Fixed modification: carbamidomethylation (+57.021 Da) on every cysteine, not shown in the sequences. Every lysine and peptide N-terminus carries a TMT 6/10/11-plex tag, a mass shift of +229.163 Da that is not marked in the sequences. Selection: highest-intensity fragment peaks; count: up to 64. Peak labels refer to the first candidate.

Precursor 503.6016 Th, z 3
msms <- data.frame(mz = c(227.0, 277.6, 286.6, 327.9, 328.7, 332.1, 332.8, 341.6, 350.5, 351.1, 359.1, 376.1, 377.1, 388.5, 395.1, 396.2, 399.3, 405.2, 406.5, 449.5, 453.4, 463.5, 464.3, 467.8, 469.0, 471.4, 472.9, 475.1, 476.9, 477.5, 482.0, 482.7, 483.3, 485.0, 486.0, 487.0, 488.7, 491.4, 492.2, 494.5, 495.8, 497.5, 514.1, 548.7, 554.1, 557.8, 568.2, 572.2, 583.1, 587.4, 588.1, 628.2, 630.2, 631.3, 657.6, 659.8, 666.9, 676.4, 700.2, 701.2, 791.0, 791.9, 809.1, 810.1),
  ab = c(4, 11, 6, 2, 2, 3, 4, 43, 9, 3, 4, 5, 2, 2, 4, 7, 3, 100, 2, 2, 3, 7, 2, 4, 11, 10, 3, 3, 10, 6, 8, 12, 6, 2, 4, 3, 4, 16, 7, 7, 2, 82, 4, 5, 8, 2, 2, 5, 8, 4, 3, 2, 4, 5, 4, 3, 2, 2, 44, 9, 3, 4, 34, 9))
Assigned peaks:
mz,ion
395.1,y3
482.0,y4
583.1,y5
809.1,y7
405.2,y7++
469.0,y8++
572.2,b3
700.2,b4
350.5,b4++
497.5,precursor-H2O+++
701.2,b4 M+1
810.1,y7 M+1
Best match: QLTQPETSYGR 99%
Monoisotopic mass: 1507.7834 Da
Error: -0.3 ppm
Cleavages seen: 5 of 10
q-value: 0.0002
Species: Mus musculus
Observed mass: 1507.783 Da

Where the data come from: Sampled organism(s): Mus musculus. Peptides were produced with trypsin as the protease. Spectra were acquired by CID fragmentation. Low-resolution MS/MS; allow 0.5 m/z on fragment masses.